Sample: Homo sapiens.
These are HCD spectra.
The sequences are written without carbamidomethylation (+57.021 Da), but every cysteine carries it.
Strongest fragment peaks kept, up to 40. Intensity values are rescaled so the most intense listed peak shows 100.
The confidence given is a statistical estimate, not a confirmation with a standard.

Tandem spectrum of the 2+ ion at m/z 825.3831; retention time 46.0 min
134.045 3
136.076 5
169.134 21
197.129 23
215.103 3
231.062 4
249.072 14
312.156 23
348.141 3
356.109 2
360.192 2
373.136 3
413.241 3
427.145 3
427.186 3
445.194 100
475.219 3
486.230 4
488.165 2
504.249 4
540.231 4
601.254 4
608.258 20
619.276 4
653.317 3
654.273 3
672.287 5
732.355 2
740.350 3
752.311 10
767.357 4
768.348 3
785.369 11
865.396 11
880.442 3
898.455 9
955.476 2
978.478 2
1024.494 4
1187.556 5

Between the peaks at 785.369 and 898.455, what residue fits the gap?
The distance between the peaks is 113.086, which fits the residue mass of leucine or isoleucine (L/I), 113.084.

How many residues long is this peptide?
Residues: 15.

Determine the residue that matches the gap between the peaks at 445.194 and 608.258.
The residue mass of tyrosine (Y) is 163.063, which matches the gap of 163.064.

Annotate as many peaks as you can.
134.045 y1+ +D, 249.072 y2+ +D, 348.141 y3+ +V, 445.194 y4+ +P, 608.258 y5+ +Y, 752.311 y7+ +GS, 865.396 y8+ +L, 978.478 y9+ +L, 672.287 b6+, 785.369 b7+ +L, 898.455 b8+ +L, 955.476 b9+ +G, 231.062 y2-H2O+, 427.186 y4-H2O+, 654.273 b6-H2O+, 767.357 b7-H2O+, 768.348 b7-NH3+, 880.442 b8-H2O+, 1024.494 b10-H2O+, 1187.556 b11-H2O+, 169.134 int(PV-CO), 197.129 int(PV), 215.103 int(VD), 312.156 int(PVD), 360.192 int(YPV), 373.136 int(DQE), 413.241 int(DALL), 475.219 int(YPVD), 488.165 int(DQED), 136.076 immonium Y

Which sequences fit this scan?
LDQEDALLGSYPVDD [confident]

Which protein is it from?
Tubulin-folding cofactor B (TBCB, Q99426), residues 67 to 81.

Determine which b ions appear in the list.
b6, b7, b8 and b9.